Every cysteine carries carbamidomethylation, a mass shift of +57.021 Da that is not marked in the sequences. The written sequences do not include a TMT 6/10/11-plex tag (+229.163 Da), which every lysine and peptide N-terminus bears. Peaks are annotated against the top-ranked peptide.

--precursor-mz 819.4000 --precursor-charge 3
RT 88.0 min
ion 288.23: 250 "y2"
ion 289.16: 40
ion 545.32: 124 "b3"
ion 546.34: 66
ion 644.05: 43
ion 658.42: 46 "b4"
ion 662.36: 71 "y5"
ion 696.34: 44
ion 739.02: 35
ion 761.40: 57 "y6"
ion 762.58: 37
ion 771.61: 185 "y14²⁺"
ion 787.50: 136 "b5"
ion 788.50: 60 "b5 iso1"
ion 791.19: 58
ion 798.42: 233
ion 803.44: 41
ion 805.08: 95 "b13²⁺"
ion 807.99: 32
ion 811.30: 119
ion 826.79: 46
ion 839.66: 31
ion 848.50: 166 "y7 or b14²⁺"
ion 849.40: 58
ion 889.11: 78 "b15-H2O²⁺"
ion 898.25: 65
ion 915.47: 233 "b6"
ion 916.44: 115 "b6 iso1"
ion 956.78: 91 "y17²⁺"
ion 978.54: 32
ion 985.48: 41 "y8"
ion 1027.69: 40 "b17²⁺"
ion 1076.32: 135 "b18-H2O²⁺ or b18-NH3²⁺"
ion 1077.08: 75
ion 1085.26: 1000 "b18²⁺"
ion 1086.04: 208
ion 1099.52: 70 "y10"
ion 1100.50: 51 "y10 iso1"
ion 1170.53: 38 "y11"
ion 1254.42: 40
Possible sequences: {"SIDLEQPNCAGGHSVCVDLR": 0.99}
PTMs: only the fixed ones | Elemental formula: C98[13C]4H167N30[15N]O35S2 | Calculated mass: 2455.1787 Da | Precursor mass error: -0.2 ppm | Intensity explained: 70% | Bonds covered: 12 of 19 | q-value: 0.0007 | Neutral mass: 2455.178 Da | Order not fixed by the main ion series: S1-D3, P7-C9, C16-V17, L19-R20

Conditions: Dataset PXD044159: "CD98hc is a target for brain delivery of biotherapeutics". The specimen is from Homo sapiens. Digestion was done with trypsin. Data were collected with CID fragmentation on Orbitrap Fusion. Low-resolution MS/MS; allow 0.5 m/z on fragment masses.